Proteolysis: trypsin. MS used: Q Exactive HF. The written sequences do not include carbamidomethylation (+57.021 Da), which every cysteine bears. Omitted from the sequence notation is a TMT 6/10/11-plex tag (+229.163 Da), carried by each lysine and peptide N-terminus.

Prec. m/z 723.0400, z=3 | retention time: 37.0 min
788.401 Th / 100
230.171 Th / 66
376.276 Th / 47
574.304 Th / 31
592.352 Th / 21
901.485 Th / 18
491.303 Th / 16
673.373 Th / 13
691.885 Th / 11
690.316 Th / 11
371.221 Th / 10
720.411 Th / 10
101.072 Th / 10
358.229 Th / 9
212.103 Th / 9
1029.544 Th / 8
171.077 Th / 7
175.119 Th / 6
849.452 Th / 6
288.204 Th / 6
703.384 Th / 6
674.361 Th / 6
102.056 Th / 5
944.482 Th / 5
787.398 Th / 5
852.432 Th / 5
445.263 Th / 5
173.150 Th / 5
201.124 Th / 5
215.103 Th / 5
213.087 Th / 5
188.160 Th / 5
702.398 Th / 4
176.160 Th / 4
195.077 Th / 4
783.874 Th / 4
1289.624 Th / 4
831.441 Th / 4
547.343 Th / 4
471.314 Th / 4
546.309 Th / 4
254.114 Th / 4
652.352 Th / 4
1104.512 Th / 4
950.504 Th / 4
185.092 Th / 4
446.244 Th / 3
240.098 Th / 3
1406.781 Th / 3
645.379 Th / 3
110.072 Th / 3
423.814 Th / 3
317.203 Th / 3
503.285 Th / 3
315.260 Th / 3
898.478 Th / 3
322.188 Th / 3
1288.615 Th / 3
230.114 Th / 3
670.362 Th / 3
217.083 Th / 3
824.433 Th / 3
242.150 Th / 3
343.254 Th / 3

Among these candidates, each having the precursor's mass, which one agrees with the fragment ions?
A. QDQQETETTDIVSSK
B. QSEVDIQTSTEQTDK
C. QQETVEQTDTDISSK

Answer B: QSEVDIQTSTEQTDK.

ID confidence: 0.90
Annotated peaks:
y1 376.276
y2 491.303
y3 592.352
y4 720.411
y5 849.452
y6 950.504
b1 358.229
b2 445.263
b3 574.304
b4 673.373
b5 788.401
b6 901.485
b7 1029.544
y4-H2O 702.398
y4-NH3 703.384
y5-H2O 831.441
a3 546.309
a4 645.379
int QT-H2O 212.103
int VD 215.103
int SE 217.083
int QT 230.114
int IQ 242.150
immonium Q 101.072
immonium E 102.056
cleaved tag 230.171